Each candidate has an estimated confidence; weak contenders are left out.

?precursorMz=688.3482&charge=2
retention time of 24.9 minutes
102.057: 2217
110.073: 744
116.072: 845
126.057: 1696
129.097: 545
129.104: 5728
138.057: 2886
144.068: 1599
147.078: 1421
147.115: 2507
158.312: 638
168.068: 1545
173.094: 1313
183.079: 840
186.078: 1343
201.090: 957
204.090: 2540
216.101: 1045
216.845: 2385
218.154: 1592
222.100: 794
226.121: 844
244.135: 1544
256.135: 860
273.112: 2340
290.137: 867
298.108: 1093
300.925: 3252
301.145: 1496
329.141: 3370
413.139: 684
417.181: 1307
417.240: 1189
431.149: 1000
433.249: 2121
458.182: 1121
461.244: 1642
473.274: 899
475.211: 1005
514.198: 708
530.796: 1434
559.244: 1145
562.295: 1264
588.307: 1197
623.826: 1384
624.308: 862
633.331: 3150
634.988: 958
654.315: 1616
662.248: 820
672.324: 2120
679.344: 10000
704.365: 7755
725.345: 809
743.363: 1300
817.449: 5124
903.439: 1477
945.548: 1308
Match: EADDKIAAESQAK
Confidence: 99%
Modifications: none; Molecular formula: C56H94N16O24; Monoisotopic mass: 1374.6627 Da; Error: +13.9 ppm; Share of listed intensity explained: 58%; Backbone bonds with an ion: 11 of 12; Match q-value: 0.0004
Fragment matches: {"y(1)+": 147.115, "y(2)+": 218.154, "y(4)+": 433.249, "y(5)+": 562.295, "y(6)+": 633.331, "y(7)+": 704.365, "y(8)+": 817.449, "y(9)+": 945.548, "y(9)++": 473.274, "y(10)++": 530.796, "y(11)++": 588.307, "y(12)++": 623.826, "b(2)+": 201.090, "b(4)+": 431.149, "b(5)+": 559.244, "b(6)+": 672.324, "b(7)+": 743.363, "y(1)-H2O+": 129.104, "b(2)-H2O+": 183.079, "b(3)-H2O+": 298.108, "b(4)-H2O+": 413.139, "b(6)-H2O+": 654.315, "b(7)-H2O+": 725.345, "a(1)+": 102.057, "a(2)+": 173.094, "parent-H2O++": 679.344, "int(SQ)": 216.101}

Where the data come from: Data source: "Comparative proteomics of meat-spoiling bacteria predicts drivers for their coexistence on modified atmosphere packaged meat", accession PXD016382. Sample conditions: material: bacterial cells; medium: meat simulation medium; time: exponential growth phase. Cleaved with trypsin. The spectra come from Q Exactive HF-X, and fragmentation was by HCD.